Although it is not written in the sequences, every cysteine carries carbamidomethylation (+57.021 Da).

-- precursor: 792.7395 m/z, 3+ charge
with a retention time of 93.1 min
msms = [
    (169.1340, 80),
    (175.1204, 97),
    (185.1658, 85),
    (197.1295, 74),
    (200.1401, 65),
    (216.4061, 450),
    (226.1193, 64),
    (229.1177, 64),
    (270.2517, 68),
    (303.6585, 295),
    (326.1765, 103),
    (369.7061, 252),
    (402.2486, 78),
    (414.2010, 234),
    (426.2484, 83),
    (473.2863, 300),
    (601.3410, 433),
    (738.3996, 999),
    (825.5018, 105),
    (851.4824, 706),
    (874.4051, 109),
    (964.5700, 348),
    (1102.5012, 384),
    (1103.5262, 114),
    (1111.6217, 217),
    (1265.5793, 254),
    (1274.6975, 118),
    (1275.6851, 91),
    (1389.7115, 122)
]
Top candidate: KSDM[Oxidation]PVEAIDYFLLHQANIR
Chance of being right: 99%
PTMs: oxidation on M4 | Formula: C106H166N28O32S | Share of listed intensity explained: 77% | Backbone bonds with an ion: 11 of 19 | Source protein: Beta-ketoacyl-[acyl-carrier-protein] synthase III (fabH, Q8DSN2) | Location: 236-255 | Protein's organism: Streptococcus mutans
Fragment ions:
y6: 738.3996
y7: 851.4824
y5: 601.3410
b10: 1102.5012
y8: 964.5700
y4: 473.2863
b11: 1265.5793
y6^2: 369.7061
b4-CH4SO: 414.2010
y9: 1111.6217
y11: 1389.7115
y10: 1274.6975
b8: 874.4051
y1: 175.1204
y7^2: 426.2484
internal-PV-CO: 169.1340
y3: 402.2486
internal-PV: 197.1295
internal-VE: 229.1177

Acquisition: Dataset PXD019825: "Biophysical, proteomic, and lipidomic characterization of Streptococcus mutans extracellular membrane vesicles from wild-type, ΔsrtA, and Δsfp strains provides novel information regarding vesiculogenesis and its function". The sample derives from Streptococcus mutans serotype C. The sample was digested using trypsin. MS instrument: Q Exactive HF.